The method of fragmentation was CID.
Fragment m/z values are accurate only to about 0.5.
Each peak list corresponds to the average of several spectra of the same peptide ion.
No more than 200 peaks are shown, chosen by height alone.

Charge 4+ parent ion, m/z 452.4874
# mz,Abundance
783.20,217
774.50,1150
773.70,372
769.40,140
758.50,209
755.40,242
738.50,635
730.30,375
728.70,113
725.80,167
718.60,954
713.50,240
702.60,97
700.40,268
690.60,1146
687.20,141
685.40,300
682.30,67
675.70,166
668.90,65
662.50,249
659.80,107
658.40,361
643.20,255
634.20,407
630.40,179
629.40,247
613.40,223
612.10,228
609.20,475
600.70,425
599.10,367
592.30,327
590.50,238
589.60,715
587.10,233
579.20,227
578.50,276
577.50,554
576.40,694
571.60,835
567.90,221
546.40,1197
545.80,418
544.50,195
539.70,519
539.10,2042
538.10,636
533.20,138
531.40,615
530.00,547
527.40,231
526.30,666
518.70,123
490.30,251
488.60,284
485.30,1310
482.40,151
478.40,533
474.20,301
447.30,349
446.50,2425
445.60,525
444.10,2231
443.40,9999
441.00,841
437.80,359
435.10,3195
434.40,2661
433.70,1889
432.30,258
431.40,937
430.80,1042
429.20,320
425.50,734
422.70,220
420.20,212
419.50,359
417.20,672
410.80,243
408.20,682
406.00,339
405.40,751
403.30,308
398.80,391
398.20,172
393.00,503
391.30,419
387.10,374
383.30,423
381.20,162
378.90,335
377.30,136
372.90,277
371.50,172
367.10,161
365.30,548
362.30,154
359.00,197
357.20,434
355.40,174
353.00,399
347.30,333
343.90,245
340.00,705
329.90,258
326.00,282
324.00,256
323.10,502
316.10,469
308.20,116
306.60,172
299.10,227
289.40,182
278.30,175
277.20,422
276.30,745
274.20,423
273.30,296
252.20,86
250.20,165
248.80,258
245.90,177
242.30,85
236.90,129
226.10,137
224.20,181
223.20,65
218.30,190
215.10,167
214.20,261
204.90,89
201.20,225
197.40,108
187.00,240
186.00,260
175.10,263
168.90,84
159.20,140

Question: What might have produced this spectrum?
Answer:
  GQGCPSTHVLLTHTISR 0.95

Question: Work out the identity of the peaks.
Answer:
y1+	175.10
b2+	186.00
b5+	443.40
b9++	434.40

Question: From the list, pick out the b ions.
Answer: b2, b5 and b9.

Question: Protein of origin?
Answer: Tumor necrosis factor (TNF, P01375), residues 142 to 158.

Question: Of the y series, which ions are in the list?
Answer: y1.